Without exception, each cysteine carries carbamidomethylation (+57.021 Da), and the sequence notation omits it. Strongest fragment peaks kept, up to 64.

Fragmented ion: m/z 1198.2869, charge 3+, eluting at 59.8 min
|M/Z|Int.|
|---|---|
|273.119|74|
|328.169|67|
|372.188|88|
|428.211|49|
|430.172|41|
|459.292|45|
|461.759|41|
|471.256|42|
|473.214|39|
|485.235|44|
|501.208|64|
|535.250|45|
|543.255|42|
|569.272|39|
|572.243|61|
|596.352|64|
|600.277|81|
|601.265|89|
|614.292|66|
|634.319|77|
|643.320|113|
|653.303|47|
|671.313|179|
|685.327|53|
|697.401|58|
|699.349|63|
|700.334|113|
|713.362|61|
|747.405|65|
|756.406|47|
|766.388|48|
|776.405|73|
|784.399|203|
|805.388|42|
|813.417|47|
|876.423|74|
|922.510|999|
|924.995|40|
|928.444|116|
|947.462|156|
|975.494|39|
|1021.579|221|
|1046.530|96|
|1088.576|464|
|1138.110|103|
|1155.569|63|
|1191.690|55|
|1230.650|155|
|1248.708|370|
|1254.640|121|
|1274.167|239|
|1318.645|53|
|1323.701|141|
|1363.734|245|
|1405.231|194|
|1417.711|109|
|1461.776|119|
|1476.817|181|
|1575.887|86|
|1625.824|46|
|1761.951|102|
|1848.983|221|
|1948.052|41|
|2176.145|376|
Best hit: AVAADGWLYVSGQVPMVSGEVIDGGIVPQTHQAIK [99%]
PTMs: none | Elemental formula: C161H254N42O49S | Share of listed intensity explained: 80% | Cleavages seen: 22 of 34 | Source protein: Endoribonuclease (H16_B1208, Q0K1X6) | Species: Cupriavidus necator
Assignments:
mz,ion
459.292,y4
596.352,y5
697.401,y6
922.510,y8
461.759,y8²⁺
1021.579,y9
1191.690,y11
1248.708,y12
1363.734,y13
1476.817,y14
1575.887,y15
1761.951,y17
1848.983,y18
924.995,y18²⁺
1948.052,y19
2176.145,y21
1088.576,y21²⁺
1138.110,y22²⁺
1230.650,y24²⁺
1274.167,y25²⁺
1323.701,y26²⁺
1405.231,y27²⁺
1461.776,y28²⁺
428.211,b5
485.235,b6
671.313,b7
784.399,b8
947.462,b9
1046.530,b10
1318.645,b13
1417.711,b14
653.303,b7-H2O
766.388,b8-H2O
643.320,a7
756.406,a8
273.119,internal-SGQ
328.169,internal-VPM
372.188,internal-VSGQ
430.172,internal-ADGW
601.265,internal-PMVSGE

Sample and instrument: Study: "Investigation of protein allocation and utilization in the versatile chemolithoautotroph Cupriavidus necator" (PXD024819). Material from Cupriavidus necator H16 was analysed. Sample details: strain: H16 (DSM 428); genome: GCA_000009285.2; material: whole cells; setting: chemostat steady state; medium: minimal medium, ammonium limitation (fructose carbon source); dilution rate: 0.20 per hour. Proteins were digested with trypsin. Run on Q Exactive HF, fragmented with HCD.